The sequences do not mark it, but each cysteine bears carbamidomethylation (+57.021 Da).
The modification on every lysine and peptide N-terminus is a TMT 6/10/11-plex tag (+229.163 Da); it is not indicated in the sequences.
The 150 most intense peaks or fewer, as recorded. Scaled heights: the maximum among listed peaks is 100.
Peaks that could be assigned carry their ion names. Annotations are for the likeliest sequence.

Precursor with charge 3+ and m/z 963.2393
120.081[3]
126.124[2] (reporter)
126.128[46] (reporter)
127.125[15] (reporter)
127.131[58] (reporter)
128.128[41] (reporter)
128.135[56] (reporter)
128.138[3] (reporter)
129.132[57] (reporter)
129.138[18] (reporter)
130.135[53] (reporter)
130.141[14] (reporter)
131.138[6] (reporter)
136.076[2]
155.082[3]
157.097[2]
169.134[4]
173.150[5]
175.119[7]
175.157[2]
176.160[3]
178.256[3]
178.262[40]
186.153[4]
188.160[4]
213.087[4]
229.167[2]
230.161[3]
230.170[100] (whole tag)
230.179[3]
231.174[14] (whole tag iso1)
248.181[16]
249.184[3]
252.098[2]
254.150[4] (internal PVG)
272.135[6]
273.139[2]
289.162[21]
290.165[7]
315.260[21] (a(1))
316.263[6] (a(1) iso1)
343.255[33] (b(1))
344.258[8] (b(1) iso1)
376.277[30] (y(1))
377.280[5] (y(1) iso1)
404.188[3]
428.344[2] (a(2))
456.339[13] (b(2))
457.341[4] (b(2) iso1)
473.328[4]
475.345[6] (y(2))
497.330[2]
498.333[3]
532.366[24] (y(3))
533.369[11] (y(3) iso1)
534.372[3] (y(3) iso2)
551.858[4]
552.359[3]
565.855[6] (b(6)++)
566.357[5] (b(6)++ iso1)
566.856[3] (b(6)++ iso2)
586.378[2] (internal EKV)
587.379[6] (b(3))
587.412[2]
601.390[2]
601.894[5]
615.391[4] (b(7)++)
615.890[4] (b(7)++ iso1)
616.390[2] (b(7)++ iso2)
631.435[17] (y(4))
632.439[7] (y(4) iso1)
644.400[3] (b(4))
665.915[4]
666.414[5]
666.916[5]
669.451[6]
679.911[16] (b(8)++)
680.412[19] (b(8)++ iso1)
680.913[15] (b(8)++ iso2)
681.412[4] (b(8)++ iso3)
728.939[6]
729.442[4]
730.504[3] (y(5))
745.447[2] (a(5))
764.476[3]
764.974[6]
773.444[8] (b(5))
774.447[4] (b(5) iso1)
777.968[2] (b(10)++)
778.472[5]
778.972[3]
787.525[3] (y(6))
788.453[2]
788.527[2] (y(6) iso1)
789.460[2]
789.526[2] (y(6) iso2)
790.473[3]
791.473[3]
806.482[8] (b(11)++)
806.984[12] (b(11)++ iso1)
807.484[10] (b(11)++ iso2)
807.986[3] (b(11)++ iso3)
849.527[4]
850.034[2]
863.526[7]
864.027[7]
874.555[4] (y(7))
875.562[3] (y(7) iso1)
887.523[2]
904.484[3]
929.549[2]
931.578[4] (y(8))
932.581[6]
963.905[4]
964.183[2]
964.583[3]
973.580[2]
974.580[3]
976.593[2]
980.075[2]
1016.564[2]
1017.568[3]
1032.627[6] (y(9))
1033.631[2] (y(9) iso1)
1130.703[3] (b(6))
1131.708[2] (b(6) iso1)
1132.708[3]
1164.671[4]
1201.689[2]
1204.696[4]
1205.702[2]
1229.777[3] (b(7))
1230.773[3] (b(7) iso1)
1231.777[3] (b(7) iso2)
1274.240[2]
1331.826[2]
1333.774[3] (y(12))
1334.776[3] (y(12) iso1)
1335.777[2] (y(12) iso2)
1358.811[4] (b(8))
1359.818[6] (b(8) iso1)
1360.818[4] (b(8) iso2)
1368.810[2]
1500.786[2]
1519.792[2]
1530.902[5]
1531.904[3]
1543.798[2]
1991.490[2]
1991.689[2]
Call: IIMGEKVEPVGLMTGSGVVGVK (very high)
Chemical formula: C121[13C]12H230N27[15N]3O35S2; Precursor mass error: +2.3 ppm; Backbone bonds with an ion: 19 of 21; Precursor neutral mass: 2886.696 Da

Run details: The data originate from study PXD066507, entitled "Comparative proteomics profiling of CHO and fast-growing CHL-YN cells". The sample was taken from Cricetulus griseus. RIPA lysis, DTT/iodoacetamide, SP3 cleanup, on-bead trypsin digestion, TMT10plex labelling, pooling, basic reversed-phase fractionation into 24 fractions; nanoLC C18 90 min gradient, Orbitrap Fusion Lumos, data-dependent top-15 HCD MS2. Recorded for this sample: tmt channels: CHO-K1-IgG cells, CHL-YN-IgG cells, lung tissue (triplicates); fraction: 24. Digestion of the proteins employed trypsin. These are HCD spectra acquired on Orbitrap Fusion Lumos.